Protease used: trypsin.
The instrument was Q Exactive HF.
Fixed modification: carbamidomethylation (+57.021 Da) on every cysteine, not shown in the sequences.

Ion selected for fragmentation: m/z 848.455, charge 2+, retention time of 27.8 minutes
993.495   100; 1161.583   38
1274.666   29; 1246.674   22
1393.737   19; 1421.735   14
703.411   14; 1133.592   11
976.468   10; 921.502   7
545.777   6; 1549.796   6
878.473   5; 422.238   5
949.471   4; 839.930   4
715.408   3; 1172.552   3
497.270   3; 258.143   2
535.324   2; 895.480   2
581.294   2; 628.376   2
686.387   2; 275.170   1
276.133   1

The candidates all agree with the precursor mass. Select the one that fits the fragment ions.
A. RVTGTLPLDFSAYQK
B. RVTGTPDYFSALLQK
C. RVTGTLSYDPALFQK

The answer is C. Compare the matched b and y ions: 4 for A, 3 for B and 14 for C.

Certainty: 99%
Fragment annotation: 993.495 -> b9 | 1161.583 -> b11 | 1274.666 -> b12 | 1246.674 -> a12 | 1393.737 -> a13 | 1421.735 -> b13 | 703.411 -> y6 | 1133.592 -> a11 | 976.468 -> b9-NH3 | 545.777 -> b10++ | 1549.796 -> b14 | 878.473 -> b8 | 422.238 -> y3 | 715.408 -> b7 | 258.143 -> y2-NH3 | 535.324 -> y4 | 581.294 -> b11++ | 628.376 -> b6 | 686.387 -> y6-NH3 | 275.170 -> y2 | 276.133 -> int. FQ